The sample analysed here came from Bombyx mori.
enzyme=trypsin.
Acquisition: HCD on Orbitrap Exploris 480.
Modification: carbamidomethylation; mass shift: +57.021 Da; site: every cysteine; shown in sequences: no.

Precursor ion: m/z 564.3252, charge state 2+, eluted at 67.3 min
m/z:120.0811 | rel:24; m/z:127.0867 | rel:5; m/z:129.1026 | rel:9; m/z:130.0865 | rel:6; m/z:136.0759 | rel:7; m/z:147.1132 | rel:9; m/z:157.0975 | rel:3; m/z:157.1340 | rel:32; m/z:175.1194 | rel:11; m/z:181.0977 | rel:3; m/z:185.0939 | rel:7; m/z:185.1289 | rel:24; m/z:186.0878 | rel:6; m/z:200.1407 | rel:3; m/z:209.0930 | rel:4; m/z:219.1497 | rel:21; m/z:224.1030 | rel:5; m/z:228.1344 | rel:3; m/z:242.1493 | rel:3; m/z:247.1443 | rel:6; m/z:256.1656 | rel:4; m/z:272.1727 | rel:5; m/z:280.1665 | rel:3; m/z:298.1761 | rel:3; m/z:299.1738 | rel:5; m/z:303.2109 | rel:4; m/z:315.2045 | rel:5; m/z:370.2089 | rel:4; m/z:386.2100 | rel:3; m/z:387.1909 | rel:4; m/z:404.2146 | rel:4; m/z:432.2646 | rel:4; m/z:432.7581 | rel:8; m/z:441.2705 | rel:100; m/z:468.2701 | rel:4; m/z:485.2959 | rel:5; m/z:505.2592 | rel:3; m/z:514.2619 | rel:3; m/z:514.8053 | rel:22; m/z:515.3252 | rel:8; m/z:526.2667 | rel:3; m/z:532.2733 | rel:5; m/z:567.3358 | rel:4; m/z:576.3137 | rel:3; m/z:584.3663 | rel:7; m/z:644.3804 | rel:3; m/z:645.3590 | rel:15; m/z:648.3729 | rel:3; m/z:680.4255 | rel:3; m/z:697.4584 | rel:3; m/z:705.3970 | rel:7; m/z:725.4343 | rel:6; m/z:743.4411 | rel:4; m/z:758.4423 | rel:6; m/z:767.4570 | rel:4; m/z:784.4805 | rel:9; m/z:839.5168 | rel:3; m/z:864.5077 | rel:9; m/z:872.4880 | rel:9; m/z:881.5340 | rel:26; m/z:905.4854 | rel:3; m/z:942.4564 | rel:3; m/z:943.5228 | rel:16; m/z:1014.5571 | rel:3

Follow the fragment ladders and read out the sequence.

Precursor m/z 564.3252 at 2+ works out to 1126.636 Da neutral mass.

y series from the C-terminal end, starting value H2O + H+ (19.018):
y1 147.1132: +128.0954 = K
y3 404.2146: +257.1014 = tentatively A + W, or C(+57.02) + P, or E + Q, order unknown
y4 532.2733: +128.0587 = Q
y5 645.3590: +113.0857 = L/I
y6 758.4423: +113.0833 = L/I
y7 872.4880: +114.0457 = N
y8 943.5228: +71.0348 = A
From the last y ion to the intact peptide (MH+): 184.12 = tentatively A + L/I, order unknown

Reading the b ions from the N-terminus, with a proton (1.007) as the start:
b2 185.1289: +184.1216 = tentatively A + L/I, order unknown
b3 256.1656: +71.0367 = A
b4 370.2089: +114.0433 = N

So far the sequence reads [gap 184.1216]ANLLQ[gap 257.1014]K, with masses in place of the unread parts. L stands for leucine or isoleucine, which have the same mass.

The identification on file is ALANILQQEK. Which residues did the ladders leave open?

AL accounts for the 184.1216 gap (calc. 184.121).
QE accounts for the 257.1014 gap (calc. 257.101).
The peptide's calculated mass is 1126.635 Da.

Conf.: 0.99
Annotation:
- 147.1132: y(1)
- 404.2146: y(3)
- 532.2733: y(4)
- 645.3590: y(5)
- 758.4423: y(6)
- 872.4880: y(7)
- 943.5228: y(8)
- 185.1289: b(2)
- 256.1656: b(3)
- 370.2089: b(4)
- 129.1026: y(1)-H2O
- 130.0865: y(1)-NH3
- 387.1909: y(3)-NH3
- 514.2619: y(4)-H2O
- 157.1340: a(2)
- 299.1738: int. LAN